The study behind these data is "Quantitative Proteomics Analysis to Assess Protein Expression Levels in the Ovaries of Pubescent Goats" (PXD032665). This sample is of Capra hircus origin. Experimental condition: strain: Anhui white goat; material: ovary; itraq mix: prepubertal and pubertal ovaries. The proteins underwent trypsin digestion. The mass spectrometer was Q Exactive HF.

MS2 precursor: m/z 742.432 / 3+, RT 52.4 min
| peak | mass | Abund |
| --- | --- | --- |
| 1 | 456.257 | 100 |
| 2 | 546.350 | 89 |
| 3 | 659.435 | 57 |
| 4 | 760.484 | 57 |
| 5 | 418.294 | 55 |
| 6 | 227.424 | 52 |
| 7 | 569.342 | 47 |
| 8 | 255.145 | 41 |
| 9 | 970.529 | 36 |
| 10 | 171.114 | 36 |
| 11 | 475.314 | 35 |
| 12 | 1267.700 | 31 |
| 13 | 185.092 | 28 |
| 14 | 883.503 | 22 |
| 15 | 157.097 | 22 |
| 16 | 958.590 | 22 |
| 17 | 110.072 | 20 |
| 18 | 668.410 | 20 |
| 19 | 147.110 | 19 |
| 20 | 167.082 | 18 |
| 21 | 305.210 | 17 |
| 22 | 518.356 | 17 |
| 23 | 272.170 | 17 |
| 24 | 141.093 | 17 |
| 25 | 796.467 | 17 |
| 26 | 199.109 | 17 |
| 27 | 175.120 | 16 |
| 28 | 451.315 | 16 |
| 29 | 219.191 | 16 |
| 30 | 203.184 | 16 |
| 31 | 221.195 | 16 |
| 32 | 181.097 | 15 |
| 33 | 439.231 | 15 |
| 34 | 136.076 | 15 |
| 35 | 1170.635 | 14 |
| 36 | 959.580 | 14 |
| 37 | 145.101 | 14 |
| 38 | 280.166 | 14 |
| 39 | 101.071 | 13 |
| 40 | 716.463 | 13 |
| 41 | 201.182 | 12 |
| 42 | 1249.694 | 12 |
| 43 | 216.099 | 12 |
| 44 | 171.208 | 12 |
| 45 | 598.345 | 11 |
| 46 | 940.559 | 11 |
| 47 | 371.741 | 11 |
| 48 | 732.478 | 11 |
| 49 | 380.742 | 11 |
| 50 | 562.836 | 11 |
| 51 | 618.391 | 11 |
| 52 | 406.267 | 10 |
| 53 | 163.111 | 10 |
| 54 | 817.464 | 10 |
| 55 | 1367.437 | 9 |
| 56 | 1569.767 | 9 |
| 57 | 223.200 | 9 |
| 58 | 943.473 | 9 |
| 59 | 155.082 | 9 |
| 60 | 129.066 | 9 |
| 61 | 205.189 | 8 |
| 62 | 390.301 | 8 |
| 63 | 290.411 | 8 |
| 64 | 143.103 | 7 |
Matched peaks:
456.257 y4+
546.350 b3+
659.435 b4+
760.484 b5+
418.294 b1+
569.342 y5+
255.145 y2-NH3+
970.529 y9+
171.114 int(TP-CO)
475.314 b2+
1267.700 y12+
185.092 int(PS)
883.503 y8+
157.097 int(PS-CO)
958.590 b7+
668.410 y6+
167.082 int(PS-H2O)
305.210 tag ion
518.356 a3+
272.170 y2+
796.467 y7+
199.109 int(TP)
175.120 y1+
181.097 int(TP-H2O)
439.231 y4-NH3+
1170.635 y11+
101.071 immonium Q
1249.694 y12-H2O+
216.099 int(SQ)
940.559 b7-H2O+
129.066 int(GA)
390.301 a1+
Proposed sequence: [+304.2054]-LGALTPTPSLSSQVLPSPR [very high]
Calculated monoisotopic mass: 2224.2734 Da
Intensity explained: 68%
Backbone bonds with an ion: 15 of 18
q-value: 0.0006
Precursor neutral mass: 2224.274 Da
Order taken from the database: P6-T7, S9-L10, P16-S17